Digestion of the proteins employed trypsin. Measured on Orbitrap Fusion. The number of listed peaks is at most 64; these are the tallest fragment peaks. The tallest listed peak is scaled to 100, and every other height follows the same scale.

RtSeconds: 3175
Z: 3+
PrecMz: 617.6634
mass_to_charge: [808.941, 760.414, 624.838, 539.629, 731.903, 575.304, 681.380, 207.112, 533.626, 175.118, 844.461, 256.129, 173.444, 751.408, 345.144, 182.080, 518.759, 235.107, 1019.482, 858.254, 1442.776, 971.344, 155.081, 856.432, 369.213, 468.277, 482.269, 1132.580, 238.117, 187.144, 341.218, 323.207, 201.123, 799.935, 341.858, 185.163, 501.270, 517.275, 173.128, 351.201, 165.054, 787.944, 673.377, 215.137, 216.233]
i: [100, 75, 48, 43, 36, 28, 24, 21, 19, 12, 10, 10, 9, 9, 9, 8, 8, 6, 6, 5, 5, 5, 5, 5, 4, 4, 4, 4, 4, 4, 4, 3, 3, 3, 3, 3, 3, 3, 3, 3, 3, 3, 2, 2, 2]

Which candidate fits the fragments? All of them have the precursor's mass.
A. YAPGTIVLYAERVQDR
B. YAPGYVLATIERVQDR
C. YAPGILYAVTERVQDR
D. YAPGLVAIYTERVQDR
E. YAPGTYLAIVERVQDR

Candidate A. Tally of matched b and y ions: 12 for A, 8 for B, 8 for C, 8 for D and 9 for E.

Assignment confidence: confident, 99%
Fragment matches: internal PG = 155.081 | y1 = 175.118 | internal TI-CO = 187.144 | a2 = 207.112 | internal TI = 215.137 | b2 = 235.107 | internal PGT-H2O = 238.117 | internal PGT = 256.129 | internal PGTI = 369.213 | y4 = 517.275 | y8++ = 518.759 | y14+++ = 539.629 | y9++ = 575.304 | y10++ = 624.838 | y5 = 673.377 | y11++ = 681.380 | y12++ = 731.903 | y13-H2O++ = 751.408 | y13++ = 760.414 | y14-H2O++ = 799.935 | y14++ = 808.941 | y15++ = 844.461 | y7-NH3 = 856.432 | y8-NH3 = 1019.482 | y9-NH3 = 1132.580